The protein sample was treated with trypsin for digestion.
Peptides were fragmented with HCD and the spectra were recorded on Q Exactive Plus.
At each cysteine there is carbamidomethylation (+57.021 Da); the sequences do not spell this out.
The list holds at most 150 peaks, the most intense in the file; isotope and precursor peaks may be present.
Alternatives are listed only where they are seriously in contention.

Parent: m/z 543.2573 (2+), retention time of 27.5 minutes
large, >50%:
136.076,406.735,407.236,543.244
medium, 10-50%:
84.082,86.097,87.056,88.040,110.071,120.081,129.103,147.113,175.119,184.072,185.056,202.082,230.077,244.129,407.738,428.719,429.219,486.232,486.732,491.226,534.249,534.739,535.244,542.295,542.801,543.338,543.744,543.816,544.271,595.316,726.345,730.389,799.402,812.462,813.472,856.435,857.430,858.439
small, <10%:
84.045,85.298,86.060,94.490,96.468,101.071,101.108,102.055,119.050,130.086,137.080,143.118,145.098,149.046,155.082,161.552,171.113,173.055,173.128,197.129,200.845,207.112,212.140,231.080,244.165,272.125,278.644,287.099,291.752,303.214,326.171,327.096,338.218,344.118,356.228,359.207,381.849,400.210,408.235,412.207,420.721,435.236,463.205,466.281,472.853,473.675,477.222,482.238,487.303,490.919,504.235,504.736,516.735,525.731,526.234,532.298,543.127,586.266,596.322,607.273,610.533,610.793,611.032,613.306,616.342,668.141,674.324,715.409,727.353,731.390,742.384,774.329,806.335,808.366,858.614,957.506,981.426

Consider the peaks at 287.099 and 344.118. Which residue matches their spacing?
Difference 57.019, in line with glycine (G) (residue mass 57.021).

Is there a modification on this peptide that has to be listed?
No, none.

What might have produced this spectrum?
NDGGFEYKR
Reliability: almost certain, 99%

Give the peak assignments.
imm(Y) 136.08
y7 2+ 428.72
parent-NH3 2+ 534.74
y7 856.44
b2 230.08
a1 87.06
y8 2+ 486.23
y1 175.12
y7 2+ iso1 429.22
a2 202.08
parent-NH3 2+ iso1 535.24
imm(K-NH3) 84.08
parent-H2O 2+ 534.25
imm(D) 88.04
y8 2+ iso1 486.73
imm(F) 120.08
y4 595.32
y6 799.40
imm(E-H2O) 84.05
y3 466.28
b3 287.10
b4 344.12
imm(K) 101.11
y5 742.38
b2 iso1 231.08
y6 2+ 400.21
imm(E) 102.06
imm(Y) iso1 137.08
y8-H2O 2+ 477.22
y4 iso1 596.32
y2 303.21
b4-NH3 327.10

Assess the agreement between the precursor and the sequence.
The theoretical m/z is 543.2542, which gives an error of +5.8 ppm.

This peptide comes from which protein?
Coatomer subunit gamma (WBGene00098418, A0A8R1Y8L6, Pristionchus pacificus), residues 421 to 429.